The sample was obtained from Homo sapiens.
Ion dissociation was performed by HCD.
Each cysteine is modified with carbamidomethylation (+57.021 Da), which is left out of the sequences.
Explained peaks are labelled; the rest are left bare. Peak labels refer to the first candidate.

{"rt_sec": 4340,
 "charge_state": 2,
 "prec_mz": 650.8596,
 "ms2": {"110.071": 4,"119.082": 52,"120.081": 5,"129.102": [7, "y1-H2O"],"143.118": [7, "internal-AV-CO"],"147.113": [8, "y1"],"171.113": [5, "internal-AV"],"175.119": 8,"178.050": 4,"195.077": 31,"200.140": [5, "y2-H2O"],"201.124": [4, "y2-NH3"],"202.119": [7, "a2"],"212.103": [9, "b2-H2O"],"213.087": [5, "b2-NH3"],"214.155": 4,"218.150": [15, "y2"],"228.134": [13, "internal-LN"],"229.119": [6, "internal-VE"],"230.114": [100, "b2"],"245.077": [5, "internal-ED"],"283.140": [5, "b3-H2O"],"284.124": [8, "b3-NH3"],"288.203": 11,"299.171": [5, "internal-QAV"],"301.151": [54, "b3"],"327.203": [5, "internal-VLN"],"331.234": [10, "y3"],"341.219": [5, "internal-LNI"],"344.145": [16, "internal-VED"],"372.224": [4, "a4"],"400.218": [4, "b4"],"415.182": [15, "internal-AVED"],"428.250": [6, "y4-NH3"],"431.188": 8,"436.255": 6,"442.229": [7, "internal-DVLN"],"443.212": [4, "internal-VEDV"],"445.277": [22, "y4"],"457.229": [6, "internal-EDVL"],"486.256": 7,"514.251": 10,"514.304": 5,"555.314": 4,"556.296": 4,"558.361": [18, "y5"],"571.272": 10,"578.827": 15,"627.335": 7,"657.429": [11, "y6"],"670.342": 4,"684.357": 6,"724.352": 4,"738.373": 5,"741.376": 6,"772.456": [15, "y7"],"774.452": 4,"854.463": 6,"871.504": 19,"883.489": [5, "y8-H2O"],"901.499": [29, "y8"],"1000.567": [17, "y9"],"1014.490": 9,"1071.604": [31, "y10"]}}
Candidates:
#1 TQAVEDVLNIAK: 99%
Mods: none
Formula: C56H97N15O20
Calculated mass: 1299.7034 Da
Precursor error: +0.9 ppm
Share of listed intensity explained: 66%
Bond coverage: 10 of 11
Organism: Homo sapiens